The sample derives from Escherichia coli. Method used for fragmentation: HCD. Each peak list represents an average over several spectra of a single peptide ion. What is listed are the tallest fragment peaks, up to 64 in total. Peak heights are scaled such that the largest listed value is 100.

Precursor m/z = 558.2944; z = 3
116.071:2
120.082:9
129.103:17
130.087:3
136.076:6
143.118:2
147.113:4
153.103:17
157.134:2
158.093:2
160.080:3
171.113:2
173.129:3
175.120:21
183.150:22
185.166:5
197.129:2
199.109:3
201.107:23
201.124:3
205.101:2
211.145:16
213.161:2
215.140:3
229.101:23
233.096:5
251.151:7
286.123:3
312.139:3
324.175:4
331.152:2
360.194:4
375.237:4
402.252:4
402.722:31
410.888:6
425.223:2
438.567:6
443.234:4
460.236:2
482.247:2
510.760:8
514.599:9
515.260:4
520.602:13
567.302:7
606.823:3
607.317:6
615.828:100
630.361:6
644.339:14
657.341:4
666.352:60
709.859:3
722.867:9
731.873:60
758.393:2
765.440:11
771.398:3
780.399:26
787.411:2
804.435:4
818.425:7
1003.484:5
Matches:
1) LPMTPITDSGRETVR [99%]
Formula: C70H121N21O24S | Monoisotopic mass: 1671.8614 Da | Share of listed intensity explained: 75% | Bond coverage: 10 of 14 | Taxon: Escherichia coli
Fragment ions: 158.093 (y1-NH3); 171.113 (internal TP-CO); 173.129 (internal TV-CO); 175.120 (y1); 183.150 (a2); 197.129 (internal IT-H2O); 199.109 (internal TP); 201.107 (internal PM-CO); 201.124 (internal TV); 205.101 (internal MT-CO); 211.145 (b2); 215.140 (internal IT); 229.101 (internal PM); 233.096 (internal MT); 324.175 (b3-H2O); 375.237 (y3); 402.722 (y7++); 425.223 (b4-H2O); 443.234 (b4); 460.236 (y8++); 510.760 (y9++); 520.602 (y14+++); 567.302 (y10++); 606.823 (y11-H2O++); 607.317 (y11-NH3++); 615.828 (y11++); 657.341 (y12-H2O++); 666.352 (y12++); 722.867 (y13-H2O++); 731.873 (y13++); 771.398 (y14-H2O++); 780.399 (y14++); 787.411 (y7-NH3); 804.435 (y7); 1003.484 (y9-NH3)